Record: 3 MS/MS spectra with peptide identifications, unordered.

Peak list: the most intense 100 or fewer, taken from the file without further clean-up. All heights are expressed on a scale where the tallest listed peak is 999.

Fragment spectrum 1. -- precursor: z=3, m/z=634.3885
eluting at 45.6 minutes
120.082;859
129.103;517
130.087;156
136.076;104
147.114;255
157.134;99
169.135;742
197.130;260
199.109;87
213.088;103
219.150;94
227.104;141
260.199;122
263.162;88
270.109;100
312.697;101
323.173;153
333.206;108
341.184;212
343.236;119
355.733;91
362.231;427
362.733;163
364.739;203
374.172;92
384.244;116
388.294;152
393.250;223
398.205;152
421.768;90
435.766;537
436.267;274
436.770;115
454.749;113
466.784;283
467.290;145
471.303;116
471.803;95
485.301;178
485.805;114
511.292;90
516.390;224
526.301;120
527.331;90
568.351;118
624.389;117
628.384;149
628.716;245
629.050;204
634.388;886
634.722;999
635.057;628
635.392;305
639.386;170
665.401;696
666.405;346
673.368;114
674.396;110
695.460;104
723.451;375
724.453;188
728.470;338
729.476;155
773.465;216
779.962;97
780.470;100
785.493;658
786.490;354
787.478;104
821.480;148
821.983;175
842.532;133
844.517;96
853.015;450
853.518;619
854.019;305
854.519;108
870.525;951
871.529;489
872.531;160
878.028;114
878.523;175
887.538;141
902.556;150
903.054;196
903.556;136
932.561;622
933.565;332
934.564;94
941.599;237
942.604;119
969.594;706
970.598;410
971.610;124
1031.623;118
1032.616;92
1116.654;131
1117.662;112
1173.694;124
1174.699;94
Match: PVTARVVFVFGPDKKLK, probability 99%
Precursor error: +7.3 ppm; Bonds covered: 13 of 16; Organism: Homo sapiens; Precursor neutral mass: 1900.144 Da; Residues the ladder does not order: T3-R5, P12-D13
Peak labels:
120.082  imm F
129.103  y1-H2O
130.087  y1-NH3
147.114  y1
169.135  a2
197.130  b2
213.088  int(PD)
260.199  y2
263.162  b5++
270.109  int(GPD)
312.697  b6++
341.184  int(PDK)
355.733  y6-H2O++
362.231  b7++
362.733  b7++ M+1
364.739  y6++
384.244  y7-H2O++
388.294  y3
393.250  y7++
398.205  int(GPDK)
435.766  b8++
436.267  b8++ M+1
436.770  b8++ M+2
466.784  y8++
467.290  y8++ M+1
485.301  b9++
485.805  b9++ M+1
516.390  y4
624.389  b6
628.384  precursor-H2O+++
628.716  precursor-NH3+++
629.050  precursor-NH3+++ M+1
634.388  precursor+++
634.722  precursor+++ M+1
635.057  precursor+++ M+2
635.392  precursor+++ M+3
639.386  y11++
695.460  a7
723.451  b7
724.453  b7 M+1
728.470  y6
729.476  y6 M+1
785.493  y7
786.490  y7 M+1
821.480  b15++
821.983  b15++ M+1
842.532  a8
853.015  y15++
853.518  y15++ M+1
854.019  y15++ M+2
854.519  y15++ M+3
870.525  b8
871.529  b8 M+1
872.531  b8 M+2
878.028  b16++
878.523  b16++ M+1
902.556  y16++
903.054  y16++ M+1
903.556  y16++ M+2
932.561  y8
933.565  y8 M+1
934.564  y8 M+2
941.599  a9
942.604  a9 M+1
969.594  b9
970.598  b9 M+1
1031.623  y9
1116.654  b10
1117.662  b10 M+1
1173.694  b11
1174.699  b11 M+1

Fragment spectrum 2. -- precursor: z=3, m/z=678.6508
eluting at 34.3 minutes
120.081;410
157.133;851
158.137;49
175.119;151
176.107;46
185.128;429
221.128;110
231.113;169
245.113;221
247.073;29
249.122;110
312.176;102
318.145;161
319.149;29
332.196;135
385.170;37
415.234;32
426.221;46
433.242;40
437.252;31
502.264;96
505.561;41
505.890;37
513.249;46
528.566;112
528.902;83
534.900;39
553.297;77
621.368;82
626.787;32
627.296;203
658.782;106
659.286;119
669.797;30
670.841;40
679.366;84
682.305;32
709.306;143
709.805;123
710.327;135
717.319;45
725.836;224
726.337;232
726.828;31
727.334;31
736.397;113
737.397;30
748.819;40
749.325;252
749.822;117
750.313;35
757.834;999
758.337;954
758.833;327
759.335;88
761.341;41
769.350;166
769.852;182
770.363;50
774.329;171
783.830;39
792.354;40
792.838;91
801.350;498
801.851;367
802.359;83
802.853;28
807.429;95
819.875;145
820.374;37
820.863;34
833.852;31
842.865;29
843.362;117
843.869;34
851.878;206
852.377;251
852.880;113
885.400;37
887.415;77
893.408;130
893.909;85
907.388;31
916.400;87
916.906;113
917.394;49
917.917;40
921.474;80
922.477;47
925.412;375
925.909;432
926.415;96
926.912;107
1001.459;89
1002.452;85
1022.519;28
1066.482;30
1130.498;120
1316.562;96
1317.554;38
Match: AIFTSPTGEENLM[+15.9949]NSNHR, probability 99%
Precursor error: +1.6 ppm; Bonds covered: 15 of 17; Organism: Homo sapiens; Precursor neutral mass: 2032.931 Da; Residues the ladder does not order: A1-I2, G8-E9
Peak labels:
120.081  imm F
157.133  a2
158.137  a2 M+1
175.119  y1
185.128  b2
221.128  int(FT-CO)
231.113  int(FT-H2O)
249.122  int(FT)
312.176  y2
332.196  b3
385.170  int(PTGE)
415.234  b4-H2O
426.221  y3
433.242  b4
502.264  b5-H2O
513.249  y4
626.787  y11-CH4SO++
627.296  y5
658.782  y11++
659.286  y11++ M+1
709.306  y12++
709.805  y12++ M+1
710.327  y6-CH4SO
725.836  y13-CH4SO++
726.337  y13-CH4SO++ M+1
748.819  y13-H2O++
749.325  y13-NH3++
749.822  y13-NH3++ M+1
757.834  y13++
758.337  y13++ M+1
758.833  y13++ M+2
759.335  y13++ M+3
769.350  y14-CH4SO++
769.852  y14-CH4SO++ M+1
774.329  y6
792.354  y14-H2O++
792.838  y14-NH3++
801.350  y14++
801.851  y14++ M+1
802.359  y14++ M+2
819.875  y15-CH4SO++
820.374  y15-CH4SO++ M+1
842.865  y15-H2O++
843.362  y15-NH3++
843.869  y15-NH3++ M+1
851.878  y15++
852.377  y15++ M+1
852.880  y15++ M+2
887.415  y7
893.408  y16-CH4SO++
893.909  y16-CH4SO++ M+1
916.400  y16-H2O++
916.906  y16-NH3++
925.412  y16++
925.909  y16++ M+1
926.415  y16++ M+2
926.912  y16++ M+3
1001.459  y8
1130.498  y9
1316.562  y11
1317.554  y11 M+1

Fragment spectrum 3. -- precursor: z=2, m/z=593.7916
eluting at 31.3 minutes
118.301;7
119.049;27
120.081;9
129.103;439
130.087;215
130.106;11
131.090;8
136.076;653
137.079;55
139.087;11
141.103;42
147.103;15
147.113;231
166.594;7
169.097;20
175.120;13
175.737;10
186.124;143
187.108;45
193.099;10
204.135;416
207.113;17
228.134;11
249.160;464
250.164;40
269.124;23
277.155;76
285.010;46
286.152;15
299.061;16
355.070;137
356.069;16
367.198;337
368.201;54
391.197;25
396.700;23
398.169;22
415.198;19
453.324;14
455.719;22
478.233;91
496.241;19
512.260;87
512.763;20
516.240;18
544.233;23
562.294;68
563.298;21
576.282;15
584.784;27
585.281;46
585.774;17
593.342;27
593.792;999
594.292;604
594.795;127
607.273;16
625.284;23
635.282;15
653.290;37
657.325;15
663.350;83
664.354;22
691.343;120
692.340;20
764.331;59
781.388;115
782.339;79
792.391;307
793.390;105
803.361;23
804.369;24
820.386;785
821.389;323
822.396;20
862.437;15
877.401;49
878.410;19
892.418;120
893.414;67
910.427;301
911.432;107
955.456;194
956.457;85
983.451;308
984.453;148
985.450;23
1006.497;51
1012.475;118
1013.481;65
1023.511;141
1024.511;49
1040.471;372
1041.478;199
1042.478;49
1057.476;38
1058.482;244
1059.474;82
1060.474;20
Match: YLEREEYGK, probability 99%
Precursor error: +1.7 ppm; Bonds covered: 8 of 8; Organism: Homo sapiens; Precursor neutral mass: 1185.569 Da; Residues the ladder does not order: none
Peak labels:
129.103  y1-H2O
130.087  y1-NH3
130.106  y1-H2O M+1
131.090  y1-NH3 M+1
136.076  imm Y
137.079  imm Y M+1
147.113  y1
186.124  y2-H2O
187.108  y2-NH3
204.135  y2
249.160  a2
250.164  a2 M+1
277.155  b2
286.152  int(ER)
367.198  y3
368.201  y3 M+1
391.197  y6++
415.198  int(ERE)
455.719  y7++
478.233  y4-H2O
496.241  y4
512.260  y8++
512.763  y8++ M+1
544.233  int(EREE)
562.294  b4
563.298  b4 M+1
584.784  precursor-H2O++
585.281  precursor-NH3++
593.792  precursor++
594.292  precursor++ M+1
594.795  precursor++ M+2
607.273  y5-H2O
625.284  y5
663.350  a5
664.354  a5 M+1
691.343  b5
781.388  y6
792.391  a6
793.390  a6 M+1
803.361  b6-NH3
804.369  b6-NH3 M+1
820.386  b6
821.389  b6 M+1
822.396  b6 M+2
892.418  y7-H2O
893.414  y7-H2O M+1
910.427  y7
911.432  y7 M+1
955.456  a7
956.457  a7 M+1
983.451  b7
984.453  b7 M+1
985.450  b7 M+2
1012.475  a8
1013.481  a8 M+1
1023.511  y8
1024.511  y8 M+1
1040.471  b8
1041.478  b8 M+1
1042.478  b8 M+2

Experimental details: Source species: Homo sapiens. The experiment used HCD for fragmentation.